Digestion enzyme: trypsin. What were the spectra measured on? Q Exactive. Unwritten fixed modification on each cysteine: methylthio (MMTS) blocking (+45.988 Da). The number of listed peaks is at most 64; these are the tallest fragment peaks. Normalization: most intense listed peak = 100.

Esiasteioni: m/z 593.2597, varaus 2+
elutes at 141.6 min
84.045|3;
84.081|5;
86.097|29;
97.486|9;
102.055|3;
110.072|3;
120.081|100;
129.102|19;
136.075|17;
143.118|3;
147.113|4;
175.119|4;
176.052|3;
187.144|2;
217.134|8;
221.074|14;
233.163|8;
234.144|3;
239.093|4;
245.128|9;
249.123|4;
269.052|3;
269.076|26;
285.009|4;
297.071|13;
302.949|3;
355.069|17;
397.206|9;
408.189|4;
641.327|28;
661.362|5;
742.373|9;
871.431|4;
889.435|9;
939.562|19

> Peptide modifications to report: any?
Negative.

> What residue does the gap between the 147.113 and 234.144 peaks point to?
Subtraction gives 87.031, which matches the residue mass of serine (S) (87.032).

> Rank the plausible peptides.
FCFTPFYSK
Assignment confidence: very high, 99%

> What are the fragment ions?
immonium K-NH3 (84.08) | immonium F (120.08) | y1-H2O (129.10) | immonium Y (136.08) | y1 (147.11) | internal PF-CO (217.13) | y2 (234.14) | internal PF (245.13) | internal FT (249.12) | a2 (269.08) | b2 (297.07) | y3 (397.21) | internal PFY (408.19) | y5 (641.33) | y6 (742.37) | y7-H2O (871.43) | y7 (889.44)

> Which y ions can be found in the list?
y1, y2, y3, y5, y6 and y7.

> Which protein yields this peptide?
Protein ERP5 (ERP5, P38819), residues 103 to 111.

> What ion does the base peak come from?
The annotation at m/z 120.081 is immonium F, which stands for the immonium ion of phenylalanine.

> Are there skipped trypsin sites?
Zero.